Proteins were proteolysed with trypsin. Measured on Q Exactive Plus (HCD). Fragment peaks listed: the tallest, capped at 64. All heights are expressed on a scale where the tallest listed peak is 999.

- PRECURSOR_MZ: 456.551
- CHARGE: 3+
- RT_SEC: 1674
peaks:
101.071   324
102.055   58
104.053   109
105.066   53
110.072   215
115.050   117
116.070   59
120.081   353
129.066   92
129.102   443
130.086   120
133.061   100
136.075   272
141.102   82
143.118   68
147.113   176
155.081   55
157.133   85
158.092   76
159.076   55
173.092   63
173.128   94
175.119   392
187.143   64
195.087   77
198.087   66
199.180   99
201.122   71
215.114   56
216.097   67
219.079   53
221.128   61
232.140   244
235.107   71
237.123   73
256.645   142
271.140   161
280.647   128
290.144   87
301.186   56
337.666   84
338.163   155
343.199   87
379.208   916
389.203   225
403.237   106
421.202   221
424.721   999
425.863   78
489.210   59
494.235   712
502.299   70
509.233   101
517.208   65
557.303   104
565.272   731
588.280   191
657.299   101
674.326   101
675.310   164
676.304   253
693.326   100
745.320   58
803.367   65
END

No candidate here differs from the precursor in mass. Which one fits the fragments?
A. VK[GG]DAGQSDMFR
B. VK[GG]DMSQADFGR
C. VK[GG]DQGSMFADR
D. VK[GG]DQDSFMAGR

The answer is VK[GG]DMSQADFGR, option B. Matches (b and y ions) = 1 for A, 10 for B, 2 for C and 2 for D.

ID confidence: confident, 99%
Fragment ions:
175.12 → y1
232.14 → y2
379.21 → y3
494.24 → y4
565.27 → y5
693.33 → y6
588.28 → b4
675.31 → b5
338.16 → b5++
803.37 → b6
158.09 → y1-NH3
215.11 → y2-NH3
676.30 → y6-NH3
657.30 → b5-H2O
198.09 → internal-SQ-H2O
216.10 → internal-SQ
219.08 → internal-MS
489.21 → internal-K[GG]DM
101.07 → immonium Q
104.05 → immonium M
120.08 → immonium F